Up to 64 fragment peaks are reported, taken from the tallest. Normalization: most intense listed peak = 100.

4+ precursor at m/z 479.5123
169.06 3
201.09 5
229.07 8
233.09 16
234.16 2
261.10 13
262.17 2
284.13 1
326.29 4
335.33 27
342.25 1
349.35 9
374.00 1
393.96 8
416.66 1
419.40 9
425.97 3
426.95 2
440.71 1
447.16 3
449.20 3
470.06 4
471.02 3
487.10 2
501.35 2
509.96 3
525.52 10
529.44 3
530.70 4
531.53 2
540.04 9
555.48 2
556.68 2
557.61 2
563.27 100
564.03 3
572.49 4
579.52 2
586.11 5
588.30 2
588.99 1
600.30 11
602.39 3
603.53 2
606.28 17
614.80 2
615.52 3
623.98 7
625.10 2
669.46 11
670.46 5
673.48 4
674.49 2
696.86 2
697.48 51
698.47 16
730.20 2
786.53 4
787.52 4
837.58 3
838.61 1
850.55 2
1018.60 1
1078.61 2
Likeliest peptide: VELDLAHQTAPAPAEKPK
Chance of being right: 0.99
Chemical formula: C85H139N23O27
Mass error: -0.5 ppm
Intensity explained: 54%
Bonds covered: 10 of 17
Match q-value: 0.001
Neutral mass: 1914.020 Da
Residues whose order the peaks leave open: A6-A10, E15-K18
Fragment annotation:
| m/z | ion |
|---|---|
| 563.27 | y_16+++ |
| 335.33 | y_6++ |
| 606.28 | y_17+++ |
| 669.46 | y_6 |
| 600.30 | y_17-H2O+++ |
| 525.52 | y_15+++ |
| 419.40 | y_8++ |
| 540.04 | b_10++ |
| 229.07 | b_2 |
| 623.98 | b_12++ |
| 201.09 | a_2 |
| 670.46 | y_6 13C |
| 673.48 | y_13++ |
| 572.49 | y_5 |
| 837.58 | y_8 |
| 730.20 | y_14++ |
| 501.35 | y_4 |
| 588.30 | b_11++ |
| 1078.61 | b_10 |
| 838.61 | y_8 13C |

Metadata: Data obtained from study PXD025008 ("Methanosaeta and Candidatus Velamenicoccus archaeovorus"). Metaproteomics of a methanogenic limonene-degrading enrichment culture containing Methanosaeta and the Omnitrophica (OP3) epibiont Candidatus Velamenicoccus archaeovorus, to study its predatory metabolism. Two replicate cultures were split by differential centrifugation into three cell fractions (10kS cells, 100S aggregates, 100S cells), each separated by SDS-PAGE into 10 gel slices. Recorded for this sample: run type: fraction series; organism: Methanosaeta and Candidatus Velamenicoccus archaeovorus (enrichment culture); material: cells; medium: methanogenic medium with limonene as carbon source; fraction: gel slice 10. Protein cleavage by trypsin. Fragmentation by CID; spectra measured on LTQ Orbitrap Velos. Expect fragment mass errors of up to 0.5 m/z.